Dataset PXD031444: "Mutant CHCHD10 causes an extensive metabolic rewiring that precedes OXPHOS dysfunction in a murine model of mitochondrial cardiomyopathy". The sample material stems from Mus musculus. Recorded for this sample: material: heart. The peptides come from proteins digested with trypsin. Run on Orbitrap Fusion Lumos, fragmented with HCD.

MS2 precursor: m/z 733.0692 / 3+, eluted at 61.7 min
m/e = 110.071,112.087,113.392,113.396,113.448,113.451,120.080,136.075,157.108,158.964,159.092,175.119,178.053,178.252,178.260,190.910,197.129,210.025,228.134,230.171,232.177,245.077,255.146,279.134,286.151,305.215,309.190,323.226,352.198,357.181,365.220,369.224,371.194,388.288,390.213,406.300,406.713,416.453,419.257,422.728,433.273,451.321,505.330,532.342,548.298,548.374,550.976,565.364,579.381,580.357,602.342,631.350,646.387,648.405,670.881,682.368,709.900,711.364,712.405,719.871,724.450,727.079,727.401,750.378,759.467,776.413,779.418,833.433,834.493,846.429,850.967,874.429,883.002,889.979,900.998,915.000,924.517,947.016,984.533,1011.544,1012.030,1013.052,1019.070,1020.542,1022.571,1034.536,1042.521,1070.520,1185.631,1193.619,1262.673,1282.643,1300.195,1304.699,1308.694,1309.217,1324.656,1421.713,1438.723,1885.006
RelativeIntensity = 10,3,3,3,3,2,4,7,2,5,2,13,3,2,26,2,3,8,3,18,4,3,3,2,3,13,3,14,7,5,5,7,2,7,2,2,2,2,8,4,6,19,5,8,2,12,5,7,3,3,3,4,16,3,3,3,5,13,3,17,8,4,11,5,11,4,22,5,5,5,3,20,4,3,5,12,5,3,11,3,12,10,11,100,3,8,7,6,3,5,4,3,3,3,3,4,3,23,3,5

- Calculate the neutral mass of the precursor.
  2196.186 Da, where the mass equals 3 times (m/z − 1.00728).

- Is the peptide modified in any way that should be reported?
  Yes. Modification(s): a TMTpro tag on the N-terminus.

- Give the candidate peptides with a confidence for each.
  (+304.21)-NINIPMGAFRPGAGQPPR - 0.99

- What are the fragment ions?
  175.119 y1; 369.224 y3; 682.368 y7; 779.418 y8; 390.213 y8^2; 1438.723 y14; 719.871 y14^2; 776.413 y15^2; 833.433 y16^2; 889.979 y17^2; 419.257 b1; 532.342 b2; 646.387 b3; 759.467 b4; 709.900 b10^2; 850.967 b14^2; 915.000 b15^2; 157.108 y1-H2O; 255.146 y2-NH3; 352.198 y3-NH3; 1193.619 y12-NH3; 1324.656 y13-NH3; 1421.713 y14-NH3; 711.364 y14-NH3^2; 727.401 p-NH3^3; 112.087 imm R-NH3; 120.080 imm F; 305.215 whole tag

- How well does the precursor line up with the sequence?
  Expected m/z 733.0710; deviation -2.4 ppm.

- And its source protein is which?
  Small muscular protein (Smpx, Q9DC77), residues 15 to 32.

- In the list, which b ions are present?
  b1, b2, b3, b4, b10, b14 and b15.

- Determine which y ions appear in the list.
  y1, y3, y7, y8, y14, y15, y16 and y17.